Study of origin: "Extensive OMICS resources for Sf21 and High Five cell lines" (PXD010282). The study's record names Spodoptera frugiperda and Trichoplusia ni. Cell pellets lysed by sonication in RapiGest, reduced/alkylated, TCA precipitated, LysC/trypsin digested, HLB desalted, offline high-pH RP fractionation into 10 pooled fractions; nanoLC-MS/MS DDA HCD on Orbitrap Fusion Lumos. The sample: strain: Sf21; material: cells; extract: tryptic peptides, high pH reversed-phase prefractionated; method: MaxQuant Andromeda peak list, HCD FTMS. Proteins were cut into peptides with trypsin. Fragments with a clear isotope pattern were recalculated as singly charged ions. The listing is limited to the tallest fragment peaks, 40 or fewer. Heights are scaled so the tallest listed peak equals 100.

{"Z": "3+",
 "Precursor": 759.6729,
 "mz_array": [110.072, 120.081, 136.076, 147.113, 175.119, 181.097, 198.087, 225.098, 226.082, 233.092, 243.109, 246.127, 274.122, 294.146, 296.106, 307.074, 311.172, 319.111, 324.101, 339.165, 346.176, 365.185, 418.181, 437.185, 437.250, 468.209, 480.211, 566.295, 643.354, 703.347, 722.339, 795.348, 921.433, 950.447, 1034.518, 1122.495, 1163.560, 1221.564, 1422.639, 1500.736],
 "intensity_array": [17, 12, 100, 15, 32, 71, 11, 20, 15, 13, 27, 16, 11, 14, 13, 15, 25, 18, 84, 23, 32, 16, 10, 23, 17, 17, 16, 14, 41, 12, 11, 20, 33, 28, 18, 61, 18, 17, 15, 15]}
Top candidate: YC[Carbamidomethyl]LLGTM[Oxidation]SNVGDW[Trp->Kynurenin]GHEYVR
Conf.: probable
Runners-up: nothing close
Error: -1.0 ppm
Backbone bonds with an ion: 10 of 18
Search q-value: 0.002
Observed mass: 2275.997 Da
What each peak is: 110.072 -> H immonium, 136.076 -> Y immonium, 175.119 -> y1, 246.127 -> internal-C[Carbamidomethyl]L-CO, 274.122 -> internal-C[Carbamidomethyl]L, 296.106 -> a2, 324.101 -> b2, 437.185 -> b3, 437.250 -> y3, 566.295 -> y4, 703.347 -> y5, 950.447 -> y7, 1122.495 -> y9, 1221.564 -> y10, 1422.639 -> y12